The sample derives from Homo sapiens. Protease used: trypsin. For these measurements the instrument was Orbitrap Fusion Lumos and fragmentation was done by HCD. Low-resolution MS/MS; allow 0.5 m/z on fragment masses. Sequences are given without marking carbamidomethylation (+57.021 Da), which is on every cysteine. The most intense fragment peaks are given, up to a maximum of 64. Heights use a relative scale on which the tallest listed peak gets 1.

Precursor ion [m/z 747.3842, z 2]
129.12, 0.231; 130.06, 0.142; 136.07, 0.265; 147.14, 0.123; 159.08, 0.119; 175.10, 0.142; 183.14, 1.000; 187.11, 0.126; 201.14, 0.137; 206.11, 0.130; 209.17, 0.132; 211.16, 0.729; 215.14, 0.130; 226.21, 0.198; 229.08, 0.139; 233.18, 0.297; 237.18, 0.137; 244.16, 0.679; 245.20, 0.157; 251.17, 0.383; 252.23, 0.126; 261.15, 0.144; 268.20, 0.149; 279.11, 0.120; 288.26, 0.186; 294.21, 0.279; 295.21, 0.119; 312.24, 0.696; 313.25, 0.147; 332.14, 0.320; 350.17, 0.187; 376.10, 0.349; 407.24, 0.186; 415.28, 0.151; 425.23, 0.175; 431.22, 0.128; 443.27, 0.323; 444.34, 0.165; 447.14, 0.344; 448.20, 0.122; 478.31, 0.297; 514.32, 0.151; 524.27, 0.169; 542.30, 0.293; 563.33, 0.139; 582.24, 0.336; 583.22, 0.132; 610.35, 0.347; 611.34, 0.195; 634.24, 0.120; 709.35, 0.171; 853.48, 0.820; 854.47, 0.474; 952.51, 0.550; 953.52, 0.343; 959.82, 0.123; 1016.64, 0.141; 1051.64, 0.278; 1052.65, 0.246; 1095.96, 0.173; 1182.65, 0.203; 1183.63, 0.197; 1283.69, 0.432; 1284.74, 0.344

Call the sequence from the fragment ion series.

For precursor m/z 747.3842 and charge 2+: neutral mass 1492.754 Da.

Series: y; read from: C-terminus; start: water plus a proton (19.018):
y1 147.14: +128.12 = K/Q
y2 244.16: +97.02 = P
y3 407.24: +163.08 = Y
y4 478.31: +71.07 = A
y? 853.48: +375.17 = a stretch that the mass alone does not identify
y? 952.51: +99.03 = V
y? 1051.64: +99.13 = V
y? 1182.65: +131.01 = M
y? 1283.69: +101.04 = T
Mass difference, last y ion to MH+: 210.07 = a gap that may be L/I + P (this step gives no order)

b series from the N-terminal end, starting value H+ (1.007):
b2 211.16: +210.15 = a gap that may be L/I + P (this step gives no order)
b3 312.24: +101.08 = T
b4 443.27: +131.03 = M
b5 542.30: +99.03 = V
b? 1016.64: +474.34 = a stretch that the mass alone does not identify

So far the sequence reads [210.15]TMVV[375.17]AYP(K/Q), with masses in place of the unread parts.

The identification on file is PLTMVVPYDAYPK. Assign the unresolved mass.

Gap 210.15 -> PL (210.137)
Gap 375.17 -> PYD (375.143)
Total: 1492.764 Da calculated, 1492.754 Da from the precursor.

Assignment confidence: 90%
Peak identities:
y1 147.14
y2 244.16
y3 407.24
y4 478.31
y7 853.48
y8 952.51
y9 1051.64
y10 1182.65
y11 1283.69
b2 211.16
b3 312.24
b4 443.27
b5 542.30
b9 1016.64
y1-H2O 129.12
y2-H2O 226.21
b3-H2O 294.21
b4-H2O 425.23
b5-H2O 524.27
a2 183.14
a4 415.28
a5 514.32
Y immonium 136.07
y7 iso1 854.47
y8 iso1 953.52
y11 iso1 1284.74